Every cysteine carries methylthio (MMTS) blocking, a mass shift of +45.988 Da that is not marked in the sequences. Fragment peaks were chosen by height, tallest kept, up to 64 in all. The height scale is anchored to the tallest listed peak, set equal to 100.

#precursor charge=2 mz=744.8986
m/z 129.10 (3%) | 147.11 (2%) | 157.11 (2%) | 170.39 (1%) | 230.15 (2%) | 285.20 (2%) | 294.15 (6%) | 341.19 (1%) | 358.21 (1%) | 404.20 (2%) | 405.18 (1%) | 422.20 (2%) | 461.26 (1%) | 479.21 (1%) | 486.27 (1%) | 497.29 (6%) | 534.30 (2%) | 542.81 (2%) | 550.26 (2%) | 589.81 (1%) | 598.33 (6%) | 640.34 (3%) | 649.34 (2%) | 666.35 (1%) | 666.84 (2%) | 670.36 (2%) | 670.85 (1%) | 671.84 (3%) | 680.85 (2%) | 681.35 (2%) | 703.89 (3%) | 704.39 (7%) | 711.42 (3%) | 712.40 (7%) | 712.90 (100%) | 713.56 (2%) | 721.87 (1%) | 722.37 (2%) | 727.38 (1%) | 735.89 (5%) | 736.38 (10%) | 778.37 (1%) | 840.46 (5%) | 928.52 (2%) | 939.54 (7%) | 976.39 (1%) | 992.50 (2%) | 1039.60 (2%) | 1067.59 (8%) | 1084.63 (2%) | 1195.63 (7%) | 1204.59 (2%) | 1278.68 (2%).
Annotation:
* 147.11 = y1
* 294.15 = y2
* 422.20 = y3
* 550.26 = y4
* 649.34 = y5
* 778.37 = y6
* 992.50 = y8
* 1204.59 = y10
* 666.84 = y11 2+
* 285.20 = b2
* 497.29 = b4
* 598.33 = b5
* 711.42 = b6
* 840.46 = b7
* 939.54 = b8
* 1067.59 = b9
* 534.30 = b9 2+
* 1195.63 = b10
* 671.84 = b11 2+
* 129.10 = y1-H2O
* 230.15 = y2-CH4SO
* 358.21 = y3-CH4SO
* 405.18 = y3-NH3
* 486.27 = y4-CH4SO
* 928.52 = y8-CH4SO
* 461.26 = b8-H2O 2+
* 589.81 = b10-NH3 2+
* 1278.68 = b11-CH4SO
* 712.90 = precursor-CH4SO 2+
* 735.89 = precursor-H2O 2+
* 736.38 = precursor-NH3 2+
Plausible peptides:
1) RKPDTIEVQQM(ox)K: firm
Elemental formula: C62H109N19O21S
Precursor error: +4.1 ppm
Intensity explained: 80%

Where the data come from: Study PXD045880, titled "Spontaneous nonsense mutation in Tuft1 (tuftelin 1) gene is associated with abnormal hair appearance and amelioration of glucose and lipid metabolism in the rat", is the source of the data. Sample origin: Rattus norvegicus. Sample details: strain: BXH6 recombinant inbred; material: liver; genotype: Tuft1 nonsense mutant. Digestion protease: trypsin. The measurements used Orbitrap Exploris 480 as the mass spectrometer and HCD for fragmentation.